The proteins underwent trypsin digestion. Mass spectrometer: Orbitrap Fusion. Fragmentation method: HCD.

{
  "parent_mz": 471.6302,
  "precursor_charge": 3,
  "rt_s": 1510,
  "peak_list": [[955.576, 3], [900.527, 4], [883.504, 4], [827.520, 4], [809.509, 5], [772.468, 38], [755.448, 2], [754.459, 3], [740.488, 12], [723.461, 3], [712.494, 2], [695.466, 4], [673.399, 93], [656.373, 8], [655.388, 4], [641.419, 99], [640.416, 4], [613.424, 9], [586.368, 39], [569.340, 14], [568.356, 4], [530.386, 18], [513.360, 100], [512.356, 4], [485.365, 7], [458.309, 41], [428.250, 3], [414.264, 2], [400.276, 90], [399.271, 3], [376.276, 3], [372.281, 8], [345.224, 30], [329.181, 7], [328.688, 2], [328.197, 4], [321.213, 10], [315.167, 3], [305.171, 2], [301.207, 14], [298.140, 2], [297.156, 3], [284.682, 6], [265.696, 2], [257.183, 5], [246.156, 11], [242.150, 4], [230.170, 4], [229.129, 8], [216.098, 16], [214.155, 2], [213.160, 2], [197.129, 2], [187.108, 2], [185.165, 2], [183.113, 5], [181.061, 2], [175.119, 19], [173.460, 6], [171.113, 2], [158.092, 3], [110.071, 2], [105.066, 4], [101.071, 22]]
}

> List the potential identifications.
[TMT6plex]-AVIQVSQIVAR
Match confidence: firm
Runners-up: none

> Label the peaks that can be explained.
101.071 -> immonium Q, 158.092 -> y1-17, 171.113 -> VA internal, 175.119 -> y1, 185.165 -> VI-28 internal, 187.108 -> VS internal, 213.160 -> VI internal, 214.155 -> IQ-28 internal, 216.098 -> SQ internal, 229.129 -> y2-17, 230.170 -> tag ion, 242.150 -> IQ internal, 246.156 -> y2, 297.156 -> QVS-18 internal, 301.207 -> b1, 315.167 -> QVS internal, 328.197 -> y3-17, 328.688 -> y6-17^2+, 329.181 -> SQI internal, 345.224 -> y3, 372.281 -> a2, 400.276 -> b2, 428.250 -> IQVS internal, 458.309 -> y4, 485.365 -> a3, 513.360 -> b3, 569.340 -> y5-17, 586.368 -> y5, 613.424 -> a4, 641.419 -> b4, 655.388 -> y6-18, 656.373 -> y6-17, 673.399 -> y6, 712.494 -> a5, 723.461 -> b5-17, 740.488 -> b5, 754.459 -> y7-18, 755.448 -> y7-17, 772.468 -> y7, 809.509 -> b6-18, 827.520 -> b6, 883.504 -> y8-17, 900.527 -> y8, 955.576 -> b7

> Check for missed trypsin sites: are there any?
Missed cleavages: none.

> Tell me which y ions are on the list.
y1, y2, y3, y4, y5, y6, y7 and y8.